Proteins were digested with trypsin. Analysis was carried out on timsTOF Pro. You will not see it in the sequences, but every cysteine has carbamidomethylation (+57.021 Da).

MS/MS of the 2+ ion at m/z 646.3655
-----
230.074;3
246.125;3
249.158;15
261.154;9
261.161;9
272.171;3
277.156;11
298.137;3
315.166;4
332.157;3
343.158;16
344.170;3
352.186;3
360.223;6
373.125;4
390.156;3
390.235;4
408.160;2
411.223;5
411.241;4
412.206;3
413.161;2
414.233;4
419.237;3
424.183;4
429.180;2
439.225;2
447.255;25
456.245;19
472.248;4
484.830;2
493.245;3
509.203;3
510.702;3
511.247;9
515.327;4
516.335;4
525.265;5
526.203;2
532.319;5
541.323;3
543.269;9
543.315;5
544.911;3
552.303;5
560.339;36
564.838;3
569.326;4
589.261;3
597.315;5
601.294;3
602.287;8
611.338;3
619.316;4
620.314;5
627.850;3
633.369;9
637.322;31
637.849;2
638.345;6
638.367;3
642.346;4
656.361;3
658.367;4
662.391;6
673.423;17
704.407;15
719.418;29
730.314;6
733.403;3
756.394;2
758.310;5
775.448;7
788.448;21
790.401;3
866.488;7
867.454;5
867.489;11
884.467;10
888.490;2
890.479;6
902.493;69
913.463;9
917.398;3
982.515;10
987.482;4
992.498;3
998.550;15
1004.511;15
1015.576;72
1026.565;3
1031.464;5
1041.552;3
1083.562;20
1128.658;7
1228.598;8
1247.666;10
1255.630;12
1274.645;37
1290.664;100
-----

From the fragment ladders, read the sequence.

The precursor ion (m/z 646.3655, charge 2+) has a neutral mass of 1290.716 Da.

y ladder (C-terminus first), start = water + proton (19.018):
y2 261.154: +242.136 = a gap that may be E + L/I, or K + N (this step gives no order)
y3 360.223: +99.069 = V
y4 447.255: +87.032 = S
y5 560.339: +113.084 = L/I
y6 673.423: +113.084 = L/I
y7 788.448: +115.025 = D
y8 902.493: +114.045 = N
y9 1015.576: +113.083 = L/I
y10 1128.658: +113.082 = L/I
Last y ion to whole peptide (MH+): 163.07 = Y

b series, N-terminal end first, starting from the mass of a proton (1.007):
b2 277.156: +276.149 = a gap that may be L/I + Y (this step gives no order)
b3 390.235: +113.079 = L/I

That gives YLLNDLLSV[242.136]; these steps do not settle the rest. Mass does not tell L from I, so L stands for either.

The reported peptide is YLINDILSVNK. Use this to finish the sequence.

NK accounts for the 242.136 gap (calc. 242.138).
Total: 1290.718 Da calculated, 1290.716 Da from the precursor.

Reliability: 99%
Fragment matches:
* 249.16 = a2
* 261.15 = y2
* 277.16 = b2
* 343.16 = int. IND
* 360.22 = y3
* 390.24 = b3
* 414.23 = int. LSVN
* 447.26 = y4
* 456.25 = int. LIND
* 543.32 = y5-NH3
* 560.34 = y5
* 564.84 = y10²⁺
* 601.29 = b5-H2O
* 637.85 = p-NH3²⁺
* 673.42 = y6
* 788.45 = y7
* 902.49 = y8
* 998.55 = y9-NH3
* 1015.58 = y9
* 1128.66 = y10